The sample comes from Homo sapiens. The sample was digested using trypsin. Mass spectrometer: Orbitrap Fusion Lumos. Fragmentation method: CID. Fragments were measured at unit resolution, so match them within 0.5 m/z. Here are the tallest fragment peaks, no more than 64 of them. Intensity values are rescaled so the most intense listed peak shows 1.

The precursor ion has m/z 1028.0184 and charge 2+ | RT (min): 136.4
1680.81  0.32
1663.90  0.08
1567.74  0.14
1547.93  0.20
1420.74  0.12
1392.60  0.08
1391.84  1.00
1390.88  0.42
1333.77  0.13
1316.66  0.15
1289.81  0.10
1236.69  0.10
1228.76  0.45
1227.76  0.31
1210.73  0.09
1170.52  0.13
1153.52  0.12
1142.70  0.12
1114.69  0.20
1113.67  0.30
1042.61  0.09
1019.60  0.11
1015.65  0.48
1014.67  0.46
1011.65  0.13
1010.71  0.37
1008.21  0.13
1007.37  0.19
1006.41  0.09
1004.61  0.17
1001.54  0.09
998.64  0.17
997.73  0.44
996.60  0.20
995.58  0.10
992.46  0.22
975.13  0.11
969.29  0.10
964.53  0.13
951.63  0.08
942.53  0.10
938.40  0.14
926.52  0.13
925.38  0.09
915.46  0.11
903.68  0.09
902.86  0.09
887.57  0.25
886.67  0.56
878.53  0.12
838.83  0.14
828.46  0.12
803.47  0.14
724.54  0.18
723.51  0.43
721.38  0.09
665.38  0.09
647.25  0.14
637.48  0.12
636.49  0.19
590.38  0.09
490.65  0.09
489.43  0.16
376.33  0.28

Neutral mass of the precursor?
2054.022 Da, the result of (m/z minus 1.00728) times 2.

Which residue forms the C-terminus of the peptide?
Lysine, K.

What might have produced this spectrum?
YSEEGVYNVQYSFIK(tmt)
Estimated probability: 99%

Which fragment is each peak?
886.67 -> y5; 1014.67 -> y6; 723.51 -> y4; 1390.88 -> y9; 1227.76 -> y8; 1113.67 -> y7; 376.33 -> y1; 887.57 -> y5 iso1; 996.60 -> y6-H2O; 1114.69 -> y7 iso1; 636.49 -> y3; 724.54 -> y4 iso1; 489.43 -> y2; 647.25 -> b6-H2O; 828.46 -> b7; 942.53 -> b8; 925.38 -> b8-NH3; 665.38 -> b6; 1210.73 -> y8-NH3

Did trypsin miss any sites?
Zero.

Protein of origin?
Palmitoyl-protein thioesterase ABHD10, mitochondrial (ABHD10, Q9NUJ1), residues 209 to 223.

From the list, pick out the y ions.
y1, y2, y3, y4, y5, y6, y7, y8 and y9.

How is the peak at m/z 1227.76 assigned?
The peak at m/z 1227.76 is the ion y8, which here means the last 8 residues (NVQYSFIK), charge 1+.